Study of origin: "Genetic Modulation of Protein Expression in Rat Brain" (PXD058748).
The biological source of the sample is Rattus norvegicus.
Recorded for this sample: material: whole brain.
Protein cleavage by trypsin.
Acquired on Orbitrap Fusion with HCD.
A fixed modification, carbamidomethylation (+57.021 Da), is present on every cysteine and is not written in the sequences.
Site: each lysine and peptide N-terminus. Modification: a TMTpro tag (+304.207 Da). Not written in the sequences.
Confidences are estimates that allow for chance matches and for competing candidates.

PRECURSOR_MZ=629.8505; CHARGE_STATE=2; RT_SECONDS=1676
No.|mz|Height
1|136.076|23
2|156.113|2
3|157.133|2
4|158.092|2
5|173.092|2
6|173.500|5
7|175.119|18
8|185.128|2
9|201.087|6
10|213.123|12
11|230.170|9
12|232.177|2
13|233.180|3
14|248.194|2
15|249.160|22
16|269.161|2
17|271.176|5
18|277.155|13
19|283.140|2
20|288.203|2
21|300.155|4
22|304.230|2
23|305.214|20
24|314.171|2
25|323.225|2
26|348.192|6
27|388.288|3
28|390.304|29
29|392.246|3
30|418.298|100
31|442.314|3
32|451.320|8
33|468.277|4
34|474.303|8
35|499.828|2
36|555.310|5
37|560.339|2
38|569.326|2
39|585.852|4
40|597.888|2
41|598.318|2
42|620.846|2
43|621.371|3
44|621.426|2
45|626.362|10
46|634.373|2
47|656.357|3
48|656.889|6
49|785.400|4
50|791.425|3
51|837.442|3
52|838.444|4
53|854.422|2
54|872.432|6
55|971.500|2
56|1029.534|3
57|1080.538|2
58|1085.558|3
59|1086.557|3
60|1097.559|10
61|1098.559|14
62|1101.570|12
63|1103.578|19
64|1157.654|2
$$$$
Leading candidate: YTSESVLR
Conf.: 0.99
PTMs: only the fixed ones
Precursor error: -2.0 ppm
From protein: RNA-binding protein 45 (Rbm45, Q8CFD1)
Protein positions: 35-42
Taxon: Rattus norvegicus
Residues whose order the peaks leave open: none
Peak labels:
imm. Y: 136.076
y1-NH3: 158.092
y1: 175.119
y2-NH3: 271.176
y2: 288.203
cleaved tag: 305.214
b1: 468.277
y4: 474.303
b2: 569.326
prec-H2O²⁺: 620.846
b3: 656.357
b4: 785.400
y7: 791.425
b5-H2O: 854.422
b5: 872.432
b6: 971.500